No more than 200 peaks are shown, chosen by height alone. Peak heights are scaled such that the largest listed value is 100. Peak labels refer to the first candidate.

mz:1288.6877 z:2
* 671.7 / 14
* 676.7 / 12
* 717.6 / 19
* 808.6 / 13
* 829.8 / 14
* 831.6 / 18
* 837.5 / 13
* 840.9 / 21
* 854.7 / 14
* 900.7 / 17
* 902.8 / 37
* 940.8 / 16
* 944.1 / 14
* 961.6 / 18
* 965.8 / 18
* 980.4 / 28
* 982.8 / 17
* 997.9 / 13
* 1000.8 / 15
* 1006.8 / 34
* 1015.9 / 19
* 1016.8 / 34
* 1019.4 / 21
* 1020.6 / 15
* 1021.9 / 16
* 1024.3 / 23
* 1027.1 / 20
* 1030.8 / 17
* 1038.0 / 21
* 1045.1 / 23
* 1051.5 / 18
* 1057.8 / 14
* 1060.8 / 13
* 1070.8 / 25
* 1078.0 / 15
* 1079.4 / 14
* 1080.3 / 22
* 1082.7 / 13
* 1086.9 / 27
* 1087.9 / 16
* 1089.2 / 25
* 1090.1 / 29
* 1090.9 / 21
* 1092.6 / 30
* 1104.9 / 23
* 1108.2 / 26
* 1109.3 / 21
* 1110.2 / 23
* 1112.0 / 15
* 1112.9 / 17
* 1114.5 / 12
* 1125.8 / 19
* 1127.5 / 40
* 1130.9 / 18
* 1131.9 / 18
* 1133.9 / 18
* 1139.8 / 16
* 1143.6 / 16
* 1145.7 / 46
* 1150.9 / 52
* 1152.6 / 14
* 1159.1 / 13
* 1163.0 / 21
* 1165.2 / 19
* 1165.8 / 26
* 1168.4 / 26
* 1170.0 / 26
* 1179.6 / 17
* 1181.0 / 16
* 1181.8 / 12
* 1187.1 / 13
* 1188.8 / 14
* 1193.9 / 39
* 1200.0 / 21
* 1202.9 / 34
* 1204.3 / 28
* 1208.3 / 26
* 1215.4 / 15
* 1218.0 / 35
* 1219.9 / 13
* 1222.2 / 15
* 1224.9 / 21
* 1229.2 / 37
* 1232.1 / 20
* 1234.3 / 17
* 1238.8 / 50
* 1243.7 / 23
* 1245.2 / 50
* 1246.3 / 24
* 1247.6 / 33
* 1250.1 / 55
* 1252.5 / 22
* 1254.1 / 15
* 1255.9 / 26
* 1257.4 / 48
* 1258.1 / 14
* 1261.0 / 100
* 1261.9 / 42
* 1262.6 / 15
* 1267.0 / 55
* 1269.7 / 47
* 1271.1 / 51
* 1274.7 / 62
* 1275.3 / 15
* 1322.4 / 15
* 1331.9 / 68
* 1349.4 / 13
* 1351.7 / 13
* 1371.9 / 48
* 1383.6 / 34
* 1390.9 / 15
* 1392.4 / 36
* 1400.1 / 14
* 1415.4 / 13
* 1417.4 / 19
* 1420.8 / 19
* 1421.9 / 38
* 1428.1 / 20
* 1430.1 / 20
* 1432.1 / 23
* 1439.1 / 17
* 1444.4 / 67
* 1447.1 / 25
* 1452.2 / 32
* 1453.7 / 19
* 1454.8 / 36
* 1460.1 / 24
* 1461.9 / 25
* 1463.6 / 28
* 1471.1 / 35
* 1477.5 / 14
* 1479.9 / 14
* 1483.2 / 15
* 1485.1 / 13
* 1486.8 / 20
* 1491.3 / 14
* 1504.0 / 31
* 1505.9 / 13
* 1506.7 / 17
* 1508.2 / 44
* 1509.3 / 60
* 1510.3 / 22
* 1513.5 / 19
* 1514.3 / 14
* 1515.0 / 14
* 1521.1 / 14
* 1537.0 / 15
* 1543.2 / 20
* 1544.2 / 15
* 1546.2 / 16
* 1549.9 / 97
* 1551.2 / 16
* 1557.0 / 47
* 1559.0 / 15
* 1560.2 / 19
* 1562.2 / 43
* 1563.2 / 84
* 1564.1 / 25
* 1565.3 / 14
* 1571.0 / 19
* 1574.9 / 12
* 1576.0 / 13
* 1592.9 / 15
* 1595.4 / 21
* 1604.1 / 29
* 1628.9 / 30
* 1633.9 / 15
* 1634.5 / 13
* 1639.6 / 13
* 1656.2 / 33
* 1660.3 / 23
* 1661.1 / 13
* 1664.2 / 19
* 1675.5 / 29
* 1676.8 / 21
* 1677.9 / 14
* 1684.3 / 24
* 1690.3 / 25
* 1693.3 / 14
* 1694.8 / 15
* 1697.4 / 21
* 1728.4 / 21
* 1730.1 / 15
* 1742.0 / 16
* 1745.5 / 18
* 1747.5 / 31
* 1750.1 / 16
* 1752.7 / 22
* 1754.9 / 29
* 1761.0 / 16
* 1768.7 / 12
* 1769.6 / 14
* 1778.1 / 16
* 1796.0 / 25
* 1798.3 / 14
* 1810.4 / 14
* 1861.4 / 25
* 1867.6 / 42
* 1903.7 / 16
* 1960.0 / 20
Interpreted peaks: 1676.8 is b16 | 831.6 is b8 | 900.7 is y9 | 1677.9 is b16 isotope
Assignment: FGTLIADLAIDSVNM(ox)VAIDLGNGLK (0.90)
Modifications: oxidation on M15 | Formula: C114H190N28O37S | Error: +1.6 ppm | Matched intensity: 1% | Cleavages seen: 2 of 24 | Neutral mass: 2575.361 Da | Order taken from the database: F1-L8, A9-V16, A17-K25

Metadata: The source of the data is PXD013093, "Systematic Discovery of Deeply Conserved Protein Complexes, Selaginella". Organism: Selaginella moellendorffii. Experimental condition: run type: fraction series; material: green tissue; extract: native protein extract, size exclusion chromatography; fraction: SEC fraction 20. Enzymatic digestion was performed using trypsin. Instrument = Orbitrap Fusion Lumos. Expect fragment mass errors of up to 0.5 m/z.